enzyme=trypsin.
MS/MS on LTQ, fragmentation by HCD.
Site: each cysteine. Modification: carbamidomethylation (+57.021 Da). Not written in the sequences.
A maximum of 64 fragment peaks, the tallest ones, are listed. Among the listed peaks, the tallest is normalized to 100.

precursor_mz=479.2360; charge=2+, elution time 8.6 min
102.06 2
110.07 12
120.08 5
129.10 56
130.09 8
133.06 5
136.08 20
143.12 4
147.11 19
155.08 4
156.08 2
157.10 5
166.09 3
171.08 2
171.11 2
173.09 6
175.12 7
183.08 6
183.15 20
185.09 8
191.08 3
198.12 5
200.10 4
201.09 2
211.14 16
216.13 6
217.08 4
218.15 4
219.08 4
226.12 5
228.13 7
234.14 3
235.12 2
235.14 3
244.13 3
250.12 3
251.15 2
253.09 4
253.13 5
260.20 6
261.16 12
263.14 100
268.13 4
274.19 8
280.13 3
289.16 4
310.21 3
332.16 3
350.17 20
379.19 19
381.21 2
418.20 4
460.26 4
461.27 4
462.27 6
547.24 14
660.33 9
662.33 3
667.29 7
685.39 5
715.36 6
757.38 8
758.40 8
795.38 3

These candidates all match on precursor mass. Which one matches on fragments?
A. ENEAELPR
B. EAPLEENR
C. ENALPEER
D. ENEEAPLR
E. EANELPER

Which one? B, EAPLEENR.

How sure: 0.99
Fragment matches: y6++ = 379.19, y4 = 547.24, y5 = 660.33, y6 = 757.38, y1 = 175.12, b2-H2O = 183.08, a2 = 173.09, y2 = 289.16, y3 = 418.20, b3-H2O = 280.13, a1 = 102.06, b2 = 201.09